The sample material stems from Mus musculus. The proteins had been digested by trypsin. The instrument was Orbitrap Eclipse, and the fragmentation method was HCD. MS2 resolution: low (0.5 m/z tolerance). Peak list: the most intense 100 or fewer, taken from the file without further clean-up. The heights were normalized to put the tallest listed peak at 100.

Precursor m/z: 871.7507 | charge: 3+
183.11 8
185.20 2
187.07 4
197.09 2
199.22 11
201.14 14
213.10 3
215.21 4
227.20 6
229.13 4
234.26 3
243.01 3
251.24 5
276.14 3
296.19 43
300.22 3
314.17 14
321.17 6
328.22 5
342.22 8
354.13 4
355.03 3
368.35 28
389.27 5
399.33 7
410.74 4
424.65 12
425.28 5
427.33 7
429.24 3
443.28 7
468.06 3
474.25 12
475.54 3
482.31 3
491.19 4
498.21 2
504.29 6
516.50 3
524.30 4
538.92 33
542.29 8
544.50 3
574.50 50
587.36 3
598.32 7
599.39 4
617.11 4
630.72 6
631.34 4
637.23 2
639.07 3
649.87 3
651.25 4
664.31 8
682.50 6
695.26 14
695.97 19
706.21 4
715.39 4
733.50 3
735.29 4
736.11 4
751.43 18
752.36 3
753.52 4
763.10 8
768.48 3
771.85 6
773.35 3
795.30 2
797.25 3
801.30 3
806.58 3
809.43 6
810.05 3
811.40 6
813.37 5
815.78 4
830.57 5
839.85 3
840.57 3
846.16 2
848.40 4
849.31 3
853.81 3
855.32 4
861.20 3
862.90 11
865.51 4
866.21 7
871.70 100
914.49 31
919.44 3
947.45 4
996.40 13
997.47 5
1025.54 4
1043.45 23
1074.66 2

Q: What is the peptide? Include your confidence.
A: DRPSAAHIVEALELDGQC[Carbamidomethyl]C[Carbamidomethyl]GLSSK (0.99)

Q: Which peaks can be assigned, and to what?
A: y_2 234.26 | y_3 321.17 | b_7(2+) 368.35 | b_8(2+) 424.65 | b_9(2+) or y_5-17 474.25 | y_5 491.19 | b_10(2+) 538.92 | b_11(2+) 574.50 | b_6 598.32 | b_12(2+) 630.72 | y_6 651.25 | b_13(2+) 695.26 | b_7 735.29 | b_15(2+) 809.43 | y_7 811.40 | b_8 848.40 | b_9 947.45 | y_9 996.40 | y_9+i 997.47

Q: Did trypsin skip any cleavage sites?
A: Missed sites: 0.

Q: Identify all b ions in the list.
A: b6, b7, b8, b9, b10, b11, b12, b13 and b15.

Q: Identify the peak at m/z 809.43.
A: The ion at m/z 809.43 is b_15(2+), corresponding to the first 15 residues (DRPSAAHIVEALELD), charge 2+.